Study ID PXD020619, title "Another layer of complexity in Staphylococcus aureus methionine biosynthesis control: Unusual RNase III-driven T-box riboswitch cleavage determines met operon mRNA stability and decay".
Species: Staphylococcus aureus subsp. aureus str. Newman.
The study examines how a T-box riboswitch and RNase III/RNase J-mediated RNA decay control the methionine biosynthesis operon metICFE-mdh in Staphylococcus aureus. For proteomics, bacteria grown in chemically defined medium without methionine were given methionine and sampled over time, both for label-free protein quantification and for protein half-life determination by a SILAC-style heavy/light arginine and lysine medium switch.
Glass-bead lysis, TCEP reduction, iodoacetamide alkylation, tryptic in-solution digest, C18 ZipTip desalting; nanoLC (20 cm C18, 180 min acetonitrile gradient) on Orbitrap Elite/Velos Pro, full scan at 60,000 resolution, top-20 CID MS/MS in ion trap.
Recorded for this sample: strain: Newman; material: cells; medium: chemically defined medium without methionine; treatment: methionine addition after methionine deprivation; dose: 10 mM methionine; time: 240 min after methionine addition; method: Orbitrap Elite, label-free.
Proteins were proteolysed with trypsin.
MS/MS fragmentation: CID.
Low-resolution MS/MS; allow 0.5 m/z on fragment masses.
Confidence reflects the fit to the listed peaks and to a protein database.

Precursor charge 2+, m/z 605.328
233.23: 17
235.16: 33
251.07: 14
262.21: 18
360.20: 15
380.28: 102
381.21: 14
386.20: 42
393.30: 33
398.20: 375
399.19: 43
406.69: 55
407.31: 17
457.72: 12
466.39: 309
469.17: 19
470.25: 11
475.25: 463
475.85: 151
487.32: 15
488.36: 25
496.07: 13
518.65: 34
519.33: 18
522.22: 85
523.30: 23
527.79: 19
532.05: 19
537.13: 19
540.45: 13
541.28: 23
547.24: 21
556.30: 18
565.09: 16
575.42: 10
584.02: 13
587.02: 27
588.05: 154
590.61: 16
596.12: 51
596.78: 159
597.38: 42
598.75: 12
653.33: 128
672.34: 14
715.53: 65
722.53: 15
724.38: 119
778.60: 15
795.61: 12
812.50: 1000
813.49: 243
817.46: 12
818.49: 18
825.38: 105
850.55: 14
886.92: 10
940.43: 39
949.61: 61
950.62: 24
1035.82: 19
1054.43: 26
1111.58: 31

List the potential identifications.
#1 FLHPNLQGQR	99%

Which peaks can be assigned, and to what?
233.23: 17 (?)
235.16: 33 (?)
251.07: 14 (?)
262.21: 18 (?)
360.20: 15 (?)
380.28: 102 (b_3-H2O+)
381.21: 14 (b_3-H2O+ 13C)
386.20: 42 (?)
393.30: 33 (?)
398.20: 375 (b_3+)
399.19: 43 (b_3+ 13C)
406.69: 55 (y_7++)
407.31: 17 (?)
457.72: 12 (?)
466.39: 309 (?)
469.17: 19 (?)
470.25: 11 (?)
475.25: 463 (y_8++)
475.85: 151 (?)
487.32: 15 (?)
488.36: 25 (y_4+)
496.07: 13 (?)
518.65: 34 (?)
519.33: 18 (?)
522.22: 85 (?)
523.30: 23 (?)
527.79: 19 (?)
532.05: 19 (?)
537.13: 19 (?)
540.45: 13 (?)
541.28: 23 (?)
547.24: 21 (?)
556.30: 18 (?)
565.09: 16 (?)
575.42: 10 (?)
584.02: 13 (?)
587.02: 27 (?)
588.05: 154 (?)
590.61: 16 (?)
596.12: 51 (?)
596.78: 159 (?)
597.38: 42 (?)
598.75: 12 (?)
653.33: 128 (?)
672.34: 14 (?)
715.53: 65 (y_6+)
722.53: 15 (?)
724.38: 119 (?)
778.60: 15 (?)
795.61: 12 (?)
812.50: 1000 (y_7+)
813.49: 243 (y_7+ 13C)
817.46: 12 (?)
818.49: 18 (?)
825.38: 105 (?)
850.55: 14 (?)
886.92: 10 (?)
940.43: 39 (?)
949.61: 61 (y_8+)
950.62: 24 (y_8+ 13C)
1035.82: 19 (?)
1054.43: 26 (?)
1111.58: 31 (?)

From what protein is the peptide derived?
Staphopain A (sspP, P65825), residues 264 to 273.

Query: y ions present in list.
y4, y6, y7 and y8.

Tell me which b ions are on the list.
b3.

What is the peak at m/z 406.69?
m/z: 406.69 | Ion: y_7++ | Description: the last 7 residues (PNLQGQR), charge 2+